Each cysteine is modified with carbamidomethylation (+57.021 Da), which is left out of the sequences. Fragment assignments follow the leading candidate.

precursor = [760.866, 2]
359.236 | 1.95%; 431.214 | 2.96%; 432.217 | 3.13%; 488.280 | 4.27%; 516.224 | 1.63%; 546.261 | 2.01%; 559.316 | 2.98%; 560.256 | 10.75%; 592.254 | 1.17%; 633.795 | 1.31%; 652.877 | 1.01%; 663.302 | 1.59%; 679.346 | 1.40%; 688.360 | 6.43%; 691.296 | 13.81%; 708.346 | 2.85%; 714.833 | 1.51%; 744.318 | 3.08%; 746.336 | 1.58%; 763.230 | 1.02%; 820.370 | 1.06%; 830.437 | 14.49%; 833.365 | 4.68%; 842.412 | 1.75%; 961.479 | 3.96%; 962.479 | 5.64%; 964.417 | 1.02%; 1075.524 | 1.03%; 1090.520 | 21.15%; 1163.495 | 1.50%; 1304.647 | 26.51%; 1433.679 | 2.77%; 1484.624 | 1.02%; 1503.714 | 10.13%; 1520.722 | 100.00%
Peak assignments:
359.236 y(3)
488.280 y(4)
559.316 y(5)
688.360 y(6)
830.437 y(8)
961.479 y(9)
1090.520 y(10)
1304.647 y(11)
1433.679 y(12)
431.214 b(3)
560.256 b(4)
691.296 b(5)
833.365 b(7)
708.346 y(12)-18^2+
744.318 b(6)-18
663.302 a(5)
1520.722 parent
546.261 internal K(hib)EMA
Peptide matches:
  SEK(hib)EMAAEAEALR	highly likely, 90%
PTMs: hydroxyisobutyrylation on K3 | Formula: C62H105N17O25S | Calculated monoisotopic mass: 1519.7188 Da | Explained intensity: 86% | Bonds covered: 9 of 12 | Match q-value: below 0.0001 | Protein: Bis(5'-adenosyl)-triphosphatase (Fhit, O89106) | Residues: 133-145 | Residues the ladder does not order: A11-R13

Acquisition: The analysed material came from Mus musculus. Sample details: material: kidney. Digested with trypsin. Recorded on timsTOF Pro. Multiply charged fragments may be listed at their singly charged m/z, since the data were charge-deconvoluted.